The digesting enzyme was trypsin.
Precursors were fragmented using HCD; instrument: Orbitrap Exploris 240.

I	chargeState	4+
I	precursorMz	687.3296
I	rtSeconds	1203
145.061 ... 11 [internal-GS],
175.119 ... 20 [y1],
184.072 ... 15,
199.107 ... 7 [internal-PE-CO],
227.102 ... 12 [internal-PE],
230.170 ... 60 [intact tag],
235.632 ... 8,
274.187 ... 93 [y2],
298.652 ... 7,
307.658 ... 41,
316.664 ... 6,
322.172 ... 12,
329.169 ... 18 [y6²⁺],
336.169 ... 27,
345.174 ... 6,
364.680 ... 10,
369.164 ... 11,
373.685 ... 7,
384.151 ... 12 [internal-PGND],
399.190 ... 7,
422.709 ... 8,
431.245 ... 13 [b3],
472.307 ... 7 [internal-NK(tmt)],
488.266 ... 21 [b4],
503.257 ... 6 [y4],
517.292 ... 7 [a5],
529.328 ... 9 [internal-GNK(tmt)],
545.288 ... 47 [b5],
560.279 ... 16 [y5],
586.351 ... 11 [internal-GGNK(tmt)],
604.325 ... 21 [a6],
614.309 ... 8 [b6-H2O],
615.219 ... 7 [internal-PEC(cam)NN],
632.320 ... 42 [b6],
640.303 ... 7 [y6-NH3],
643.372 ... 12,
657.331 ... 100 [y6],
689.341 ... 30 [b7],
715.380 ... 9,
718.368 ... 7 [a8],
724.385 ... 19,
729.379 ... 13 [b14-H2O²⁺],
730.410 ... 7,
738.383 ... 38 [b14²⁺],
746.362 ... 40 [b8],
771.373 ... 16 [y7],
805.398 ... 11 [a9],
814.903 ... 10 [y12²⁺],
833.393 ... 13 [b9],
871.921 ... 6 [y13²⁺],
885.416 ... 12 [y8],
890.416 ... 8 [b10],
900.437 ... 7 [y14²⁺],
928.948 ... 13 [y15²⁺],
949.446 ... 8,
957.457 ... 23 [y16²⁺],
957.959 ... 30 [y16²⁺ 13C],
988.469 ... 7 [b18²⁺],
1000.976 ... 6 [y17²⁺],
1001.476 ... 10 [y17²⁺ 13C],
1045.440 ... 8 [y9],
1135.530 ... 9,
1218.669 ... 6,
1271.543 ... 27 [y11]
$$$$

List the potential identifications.
(tmt)-GGSGGSGGSGGGNK(tmt)PEC(cam)NNPGNDVR
Conf.: 99%

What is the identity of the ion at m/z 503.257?
m/z 503.257 corresponds to y4, i.e. the last 4 residues (NDVR), charge 1+.

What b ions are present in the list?
b3, b4, b5, b6, b7, b8, b9, b10, b14 and b18.

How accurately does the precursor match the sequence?
Against the calculated m/z of 687.3295, the error is +0.1 ppm.